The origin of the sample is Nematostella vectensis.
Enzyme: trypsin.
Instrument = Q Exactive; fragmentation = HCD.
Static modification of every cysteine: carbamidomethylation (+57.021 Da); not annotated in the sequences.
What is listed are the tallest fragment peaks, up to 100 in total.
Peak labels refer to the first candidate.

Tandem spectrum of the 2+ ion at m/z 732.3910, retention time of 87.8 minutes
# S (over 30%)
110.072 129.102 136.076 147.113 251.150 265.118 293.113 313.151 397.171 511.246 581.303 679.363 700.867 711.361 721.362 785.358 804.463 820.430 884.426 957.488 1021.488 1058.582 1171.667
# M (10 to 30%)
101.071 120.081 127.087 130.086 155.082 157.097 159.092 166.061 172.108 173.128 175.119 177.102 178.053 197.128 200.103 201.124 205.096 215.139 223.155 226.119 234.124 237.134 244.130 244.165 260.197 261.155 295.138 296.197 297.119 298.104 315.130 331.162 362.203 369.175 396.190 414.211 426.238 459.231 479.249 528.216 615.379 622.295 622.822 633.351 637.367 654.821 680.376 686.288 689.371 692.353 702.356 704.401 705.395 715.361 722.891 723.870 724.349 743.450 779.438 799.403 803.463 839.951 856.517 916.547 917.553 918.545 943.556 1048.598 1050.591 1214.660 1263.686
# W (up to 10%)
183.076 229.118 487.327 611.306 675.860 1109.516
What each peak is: Imm-Q = 101.071 | y1-H2O = 129.102 | y1-NH3 = 130.086 | Imm-Y = 136.076 | y1 = 147.113 | y2 = 260.197 | a2 = 265.118 | b2 = 293.113 | y4 = 487.327 | y5 = 615.379 | parent-NH3^2 = 723.870 | y7 = 856.517 | y8 = 943.556 | y9 = 1058.582 | y10 = 1171.667
Putative peptide: YEIDSLQQQVLK
Confidence in the match: 0.99
Chemical formula: C65H106N16O22
Theoretical neutral mass: 1462.7668 Da
Share of listed intensity explained: 25%
Source protein: Bardet-Biedl syndrome 7 protein homolog (NEMVEDRAFT_v1g103100, A7S3C1)
Precursor neutral mass: 1462.767 Da
Order not fixed by the main ion series: Y1-E2, L6-Q7, Q9-V10